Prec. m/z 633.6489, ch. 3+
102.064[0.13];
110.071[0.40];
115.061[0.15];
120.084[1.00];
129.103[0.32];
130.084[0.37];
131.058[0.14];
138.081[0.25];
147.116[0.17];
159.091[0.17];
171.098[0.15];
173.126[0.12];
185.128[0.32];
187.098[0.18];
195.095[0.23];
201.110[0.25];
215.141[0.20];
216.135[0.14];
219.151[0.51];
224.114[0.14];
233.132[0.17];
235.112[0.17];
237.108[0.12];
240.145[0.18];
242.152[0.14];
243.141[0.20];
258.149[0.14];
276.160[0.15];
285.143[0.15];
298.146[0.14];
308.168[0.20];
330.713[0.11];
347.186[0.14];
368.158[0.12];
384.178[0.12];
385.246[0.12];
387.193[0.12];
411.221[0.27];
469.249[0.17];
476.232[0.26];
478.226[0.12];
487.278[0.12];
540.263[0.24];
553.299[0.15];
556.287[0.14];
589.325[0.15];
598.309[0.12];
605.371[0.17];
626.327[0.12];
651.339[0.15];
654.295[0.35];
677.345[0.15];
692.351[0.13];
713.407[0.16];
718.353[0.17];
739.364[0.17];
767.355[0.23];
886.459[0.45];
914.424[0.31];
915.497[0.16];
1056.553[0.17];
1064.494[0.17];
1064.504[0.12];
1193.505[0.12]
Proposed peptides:
1. VFGWDTHGLPAELEAEK 0.90
Mods: none | Elemental formula: C87H127N21O27 | Calculated monoisotopic mass: 1897.9210 Da | Bond coverage: 7 of 16 | From protein: Isoleucine--tRNA ligase (ileS, Q8NNP0) | Location: 92-108 | Measured neutral mass: 1897.925 Da
Fragment ions: y(2) = 276.160, y(3) = 347.186, y(4) = 476.232, y(5) = 589.325, y(6) = 718.353, y(8) = 886.459, y(10) = 1056.553, y(1)-18 = 129.103, y(1)-17 = 130.084, y(2)-18 = 258.149, a(2) = 219.151, int(HGL) = 308.168, int(LPAE) = 411.221, int(PAELE) = 540.263, immonium H = 110.071, immonium W = 159.091

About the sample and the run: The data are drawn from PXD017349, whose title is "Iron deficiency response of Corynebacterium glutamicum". Organism of origin: Corynebacterium glutamicum ATCC 13032. The study examines how the soil bacterium Corynebacterium glutamicum adjusts its proteome to iron limitation during growth in glucose minimal medium. Wild-type cells were grown with regular (36 µM) or low (1 µM) iron in biological triplicates, with technical replicates, and harvested in late exponential phase. They were analysed by shotgun nanoLC-MS/MS and SWATH-MS quantification. Sample details: strain: ATCC 13032; genotype: wild type; material: cells; medium: glucose minimal medium; time: late exponential phase; treatment: regular iron; dose: 36 µM iron. Digestion protease: trypsin. Note that the instrument was TripleTOF 6600.